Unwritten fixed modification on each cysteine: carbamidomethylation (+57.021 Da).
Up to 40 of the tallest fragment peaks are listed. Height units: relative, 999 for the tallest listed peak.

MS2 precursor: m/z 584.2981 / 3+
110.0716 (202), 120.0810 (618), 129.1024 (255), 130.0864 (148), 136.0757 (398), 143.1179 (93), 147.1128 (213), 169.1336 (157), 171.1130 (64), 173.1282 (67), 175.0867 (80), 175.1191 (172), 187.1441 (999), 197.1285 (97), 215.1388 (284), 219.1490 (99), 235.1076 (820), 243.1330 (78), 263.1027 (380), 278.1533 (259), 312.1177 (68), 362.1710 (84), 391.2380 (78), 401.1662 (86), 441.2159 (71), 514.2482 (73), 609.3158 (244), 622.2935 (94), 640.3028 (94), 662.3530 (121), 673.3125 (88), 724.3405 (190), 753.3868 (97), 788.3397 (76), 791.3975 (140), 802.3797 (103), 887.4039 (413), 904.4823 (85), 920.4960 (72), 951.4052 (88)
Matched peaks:
120.0810  imm F
136.0757  imm Y
278.1533  y2
129.1024  y1-H2O
147.1128  y1
110.0716  imm H
130.0864  y1-NH3
802.3797  y6
753.3868  b8
622.2935  b7-H2O
640.3028  b7
362.1710  int. VFD
441.2159  y3
Rank 1: SGSGHTLLPVFDVYMK - 90%
Mods: none; Calculated mass: 1749.8760 Da; Bond coverage: 6 of 15; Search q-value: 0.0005; Stretches of unproven order: S1-L7, P9-V10, F11-V13

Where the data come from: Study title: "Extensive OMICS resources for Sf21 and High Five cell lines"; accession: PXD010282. The study's record names Spodoptera frugiperda and Trichoplusia ni. Conditions of this sample: strain: Sf21; material: cells; extract: tryptic peptides, high pH reversed-phase prefractionated; method: MaxQuant Andromeda peak list, HCD FTMS. The peptides come from proteins digested with trypsin. The peak lists were processed by MaxQuant, which moves fragments of known charge to their 1+ m/z.